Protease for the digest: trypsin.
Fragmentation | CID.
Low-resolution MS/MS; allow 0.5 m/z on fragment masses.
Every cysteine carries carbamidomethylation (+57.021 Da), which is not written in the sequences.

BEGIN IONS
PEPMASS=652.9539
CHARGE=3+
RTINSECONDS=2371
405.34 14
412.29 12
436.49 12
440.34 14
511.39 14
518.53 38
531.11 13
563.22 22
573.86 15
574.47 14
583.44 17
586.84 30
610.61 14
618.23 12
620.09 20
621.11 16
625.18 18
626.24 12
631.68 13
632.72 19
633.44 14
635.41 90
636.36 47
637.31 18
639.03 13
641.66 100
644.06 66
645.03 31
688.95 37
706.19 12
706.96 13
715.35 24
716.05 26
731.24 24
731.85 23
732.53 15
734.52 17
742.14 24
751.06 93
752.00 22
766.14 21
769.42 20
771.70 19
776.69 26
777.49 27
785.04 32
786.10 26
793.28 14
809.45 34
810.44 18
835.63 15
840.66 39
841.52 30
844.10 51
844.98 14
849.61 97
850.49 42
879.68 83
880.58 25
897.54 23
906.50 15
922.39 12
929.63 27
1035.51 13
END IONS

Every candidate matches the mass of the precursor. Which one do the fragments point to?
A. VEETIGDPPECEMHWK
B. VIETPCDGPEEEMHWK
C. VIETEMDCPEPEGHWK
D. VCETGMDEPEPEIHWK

Option D.

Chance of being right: 99%
What each peak is: y8++ (518.53), y4 (583.44), y12++ (734.52), y13++ (785.04), b7 (793.28), y6 (809.45), y6 13C (810.44), y14++ (849.61), b8 (922.39), y15++ (929.63), y8 (1035.51)